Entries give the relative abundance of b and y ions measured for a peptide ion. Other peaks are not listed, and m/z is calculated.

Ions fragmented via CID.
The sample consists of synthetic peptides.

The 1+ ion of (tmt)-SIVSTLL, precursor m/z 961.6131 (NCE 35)
add_peak(317.202, 2)[b1] add_peak(430.286, 16)[b2] add_peak(529.355, 25)[b3] add_peak(616.387, 20)[b4] add_peak(717.434, 50)[b5] add_peak(830.518, 100)[b6]

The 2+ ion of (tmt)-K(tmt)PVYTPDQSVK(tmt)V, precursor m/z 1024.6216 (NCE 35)
add_peak(475.344, 14)[y2] add_peak(574.413, 5)[y3] add_peak(587.428, 85)[b1] add_peak(630.374, 4)[b7++] add_peak(661.445, 7)[y4] add_peak(684.481, 2)[b2] add_peak(694.403, 1)[b8++] add_peak(737.919, 1)[b9++]
add_peak(783.549, 11)[b3] add_peak(787.453, 2)[b10++] add_peak(789.503, 48)[y5] add_peak(904.530, 2)[y6] add_peak(946.613, 34)[b4] add_peak(966.082, 68)[b11++] add_peak(1001.583, 36)[y7] add_peak(1047.660, 17)[b5]
add_peak(1102.631, 16)[y8] add_peak(1259.740, 49)[b7] add_peak(1265.694, 13)[y9] add_peak(1364.762, 2)[y10] add_peak(1387.799, 4)[b8] add_peak(1461.815, 100)[y11] add_peak(1474.831, 5)[b9] add_peak(1573.899, 10)[b10]

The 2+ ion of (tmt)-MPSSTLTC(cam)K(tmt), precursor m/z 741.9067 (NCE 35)
add_peak(361.211, 35)[b1] add_peak(375.723, 2)[y4++] add_peak(376.276, 14)[y1] add_peak(426.247, 1)[y5++] add_peak(458.263, 3)[b2] add_peak(513.279, 1)[y7++] add_peak(536.306, 12)[y2] add_peak(545.295, 5)[b3]
add_peak(561.805, 33)[y8++] add_peak(632.328, 4)[b4] add_peak(637.354, 18)[y3] add_peak(733.375, 31)[b5] add_peak(750.438, 6)[y4] add_peak(846.459, 6)[b6] add_peak(851.486, 8)[y5] add_peak(938.518, 10)[y6]
add_peak(947.507, 5)[b7] add_peak(1025.550, 5)[y7] add_peak(1107.538, 6)[b8] add_peak(1122.603, 100)[y8]

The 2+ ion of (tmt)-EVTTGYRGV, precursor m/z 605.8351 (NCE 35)
add_peak(175.108, 1)[y2] add_peak(331.209, 14)[y3] add_peak(359.213, 33)[b1] add_peak(458.281, 20)[b2] add_peak(494.272, 2)[y4] add_peak(518.785, 100)[b7++] add_peak(547.296, 20)[b8++] add_peak(551.294, 8)[y5]
add_peak(559.329, 16)[b3] add_peak(652.341, 10)[y6] add_peak(660.377, 14)[b4] add_peak(717.398, 34)[b5] add_peak(753.389, 30)[y7] add_peak(852.457, 45)[y8] add_peak(880.461, 27)[b6] add_peak(1036.562, 3)[b7]

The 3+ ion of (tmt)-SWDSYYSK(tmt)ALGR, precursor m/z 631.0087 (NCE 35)
add_peak(232.140, 2)[y2] add_peak(317.202, 5)[b1] add_peak(345.224, 3)[y3] add_peak(387.263, 2)[y5++] add_peak(416.262, 4)[y4] add_peak(430.779, 4)[y6++] add_peak(503.282, 5)[b2] add_peak(512.311, 7)[y7++]
add_peak(593.843, 5)[y8++] add_peak(618.308, 59)[b3] add_peak(637.359, 80)[y9++] add_peak(694.872, 7)[y10++] add_peak(705.341, 7)[b4] add_peak(738.382, 17)[b8++] add_peak(773.519, 19)[y5] add_peak(787.912, 9)[y11++]
add_peak(830.443, 19)[b10++] add_peak(858.953, 36)[b11++] add_peak(860.552, 9)[y6] add_peak(868.404, 100)[b5] add_peak(1023.615, 2)[y7] add_peak(1031.467, 3)[b6] add_peak(1118.499, 5)[b7]

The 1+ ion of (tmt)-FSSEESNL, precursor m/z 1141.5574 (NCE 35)
add_peak(377.239, 12)[b1] add_peak(464.271, 14)[b2] add_peak(551.303, 14)[b3] add_peak(680.345, 53)[b4] add_peak(765.326, 1)[y7] add_peak(809.388, 100)[b5] add_peak(896.420, 54)[b6] add_peak(1010.463, 87)[b7]

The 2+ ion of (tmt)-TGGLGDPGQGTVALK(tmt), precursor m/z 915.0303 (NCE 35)
add_peak(331.218, 2)[b1] add_peak(376.276, 7)[y1] add_peak(388.239, 1)[b2] add_peak(445.261, 2)[b3] add_peak(473.300, 2)[y7++] add_peak(489.360, 5)[y2] add_peak(558.345, 4)[b4] add_peak(560.397, 6)[y3]
add_peak(615.366, 7)[b5] add_peak(659.465, 5)[y4] add_peak(730.393, 100)[b6] add_peak(760.513, 2)[y5] add_peak(817.534, 5)[y6] add_peak(884.468, 15)[b8] add_peak(945.593, 1)[y7] add_peak(1012.526, 4)[b9]
add_peak(1069.548, 1)[b10] add_peak(1099.667, 76)[y9] add_peak(1170.595, 1)[b11] add_peak(1214.694, 1)[y10] add_peak(1269.664, 2)[b12] add_peak(1271.716, 2)[y11] add_peak(1340.701, 2)[b13] add_peak(1453.785, 3)[b14]
add_peak(1498.843, 1)[y14]

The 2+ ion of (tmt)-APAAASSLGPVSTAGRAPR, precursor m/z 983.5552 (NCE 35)
add_peak(301.207, 25)[b1] add_peak(469.297, 8)[b3] add_peak(540.334, 17)[b4] add_peak(611.371, 17)[b5] add_peak(634.857, 8)[y13++] add_peak(698.403, 17)[b6] add_peak(728.416, 17)[y7] add_peak(785.435, 17)[b7]
add_peak(812.454, 25)[b16++] add_peak(815.448, 17)[y8] add_peak(833.455, 100)[y18++] add_peak(896.499, 33)[b18++] add_peak(898.520, 50)[b8] add_peak(955.541, 75)[b9] add_peak(1052.594, 8)[b10] add_peak(1068.591, 25)[y11]
add_peak(1151.662, 17)[b11] add_peak(1181.675, 8)[y12] add_peak(1339.742, 17)[b13] add_peak(1355.739, 8)[y14] add_peak(1623.902, 25)[b16] add_peak(1665.903, 17)[y18] add_peak(1694.939, 17)[b17] add_peak(1791.991, 17)[b18]

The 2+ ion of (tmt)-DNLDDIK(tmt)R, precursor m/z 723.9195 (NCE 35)
add_peak(345.197, 8)[b1] add_peak(380.748, 8)[y4++] add_peak(459.240, 5)[b2] add_peak(494.803, 3)[y6++] add_peak(532.377, 4)[y2] add_peak(551.825, 80)[y7++] add_peak(572.324, 5)[b3] add_peak(636.864, 14)[b7++]
add_peak(645.461, 100)[y3] add_peak(687.351, 58)[b4] add_peak(760.488, 47)[y4] add_peak(802.378, 65)[b5] add_peak(875.515, 5)[y5] add_peak(915.462, 3)[b6] add_peak(988.599, 3)[y6] add_peak(1102.642, 10)[y7]
add_peak(1272.720, 10)[b7]

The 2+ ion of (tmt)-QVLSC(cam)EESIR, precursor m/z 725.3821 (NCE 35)
add_peak(288.203, 7)[y2] add_peak(317.164, 6)[y5++] add_peak(358.229, 94)[b1] add_peak(375.235, 54)[y3] add_peak(397.179, 1)[y6++] add_peak(440.695, 2)[y7++] add_peak(457.297, 78)[b2] add_peak(497.237, 2)[y8++]
add_peak(504.278, 88)[y4] add_peak(546.771, 7)[y9++] add_peak(570.381, 85)[b3] add_peak(633.320, 11)[y5] add_peak(657.413, 46)[b4] add_peak(793.351, 23)[y6] add_peak(817.444, 29)[b5] add_peak(880.383, 76)[y7]
add_peak(946.487, 82)[b6] add_peak(993.467, 100)[y8] add_peak(1075.529, 89)[b7] add_peak(1092.535, 99)[y9] add_peak(1162.561, 39)[b8] add_peak(1275.645, 39)[b9]

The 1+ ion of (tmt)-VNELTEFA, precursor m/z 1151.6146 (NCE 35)
add_peak(329.239, 2)[b1] add_peak(443.282, 8)[b2] add_peak(572.324, 32)[b3] add_peak(685.408, 37)[b4] add_peak(786.456, 30)[b5] add_peak(915.498, 100)[b6] add_peak(1062.567, 76)[b7]